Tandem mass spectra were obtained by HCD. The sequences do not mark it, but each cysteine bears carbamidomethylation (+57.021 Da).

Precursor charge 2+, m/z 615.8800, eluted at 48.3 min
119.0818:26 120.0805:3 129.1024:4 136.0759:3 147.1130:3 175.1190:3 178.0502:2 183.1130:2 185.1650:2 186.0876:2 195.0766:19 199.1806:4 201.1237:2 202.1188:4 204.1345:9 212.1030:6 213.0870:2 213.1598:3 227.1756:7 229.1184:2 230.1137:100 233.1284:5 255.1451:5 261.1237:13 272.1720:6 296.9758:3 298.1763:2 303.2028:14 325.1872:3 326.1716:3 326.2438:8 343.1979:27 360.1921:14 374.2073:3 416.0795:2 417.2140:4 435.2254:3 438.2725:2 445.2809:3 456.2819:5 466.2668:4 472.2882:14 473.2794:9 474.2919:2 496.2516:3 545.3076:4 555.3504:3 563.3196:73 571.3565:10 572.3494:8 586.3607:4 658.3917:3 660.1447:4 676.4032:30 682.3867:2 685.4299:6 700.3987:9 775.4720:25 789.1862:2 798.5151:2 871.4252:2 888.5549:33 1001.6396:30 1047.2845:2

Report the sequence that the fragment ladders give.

The precursor, m/z 615.8800 with charge state 2+, has neutral mass 1229.745 Da.

y series, C-terminal residue first, counted from water plus a proton (19.018):
y1 147.1130: +128.0952 = K
y2 204.1345: +57.0215 = G
y3 303.2028: +99.0683 = V
y4 466.2668: +163.0640 = Y
y5 563.3196: +97.0528 = P
y6 676.4032: +113.0836 = L/I
y7 775.4720: +99.0688 = V
y8 888.5549: +113.0829 = L/I
y9 1001.6396: +113.0847 = L/I
The whole peptide (MH+) lies 229.11 above the last y ion, matching maybe Q + T; order not shown

b series, N-terminal end first, starting from the mass of a proton (1.007):
b2 230.1137: +229.1064 = maybe Q + T; order not shown
b3 343.1979: +113.0842 = L/I
b4 456.2819: +113.0840 = L/I
b5 555.3504: +99.0685 = V

Reading, N- to C-terminus: <gap 229.1064>LLVLPYVGK (unresolved stretches are given as masses). Leu and Ile weigh the same, so both are written L.

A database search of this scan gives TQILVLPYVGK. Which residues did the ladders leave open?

229.1064: TQ, 229.106 by calculation
The whole peptide comes to 1229.738 Da, against 1229.745 measured.

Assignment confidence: very strong
Annotation: 230.1137: b2 | 563.3196: y5 | 888.5549: y8 | 676.4032: y6 | 1001.6396: y9 | 343.1979: b3 | 775.4720: y7 | 360.1921: internal PYV | 303.2028: y3 | 261.1237: internal PY | 473.2794: internal VLPY | 204.1345: y2 | 326.2438: internal ILV | 227.1756: internal IL | 212.1030: b2-18 | 233.1284: internal PY-28 | 456.2819: b4 | 202.1188: a2 | 466.2668: y4 | 199.1806: internal IL-28 | 129.1024: y1-18 | 417.2140: internal PYVG | 374.2073: internal LPY | 213.1598: internal LV | 326.1716: b3-17 | 136.0759: imm Y | 555.3504: b5 | 325.1872: b3-18 | 147.1130: y1 | 185.1650: internal LV-28 | 213.0870: b2-17 | 438.2725: b4-18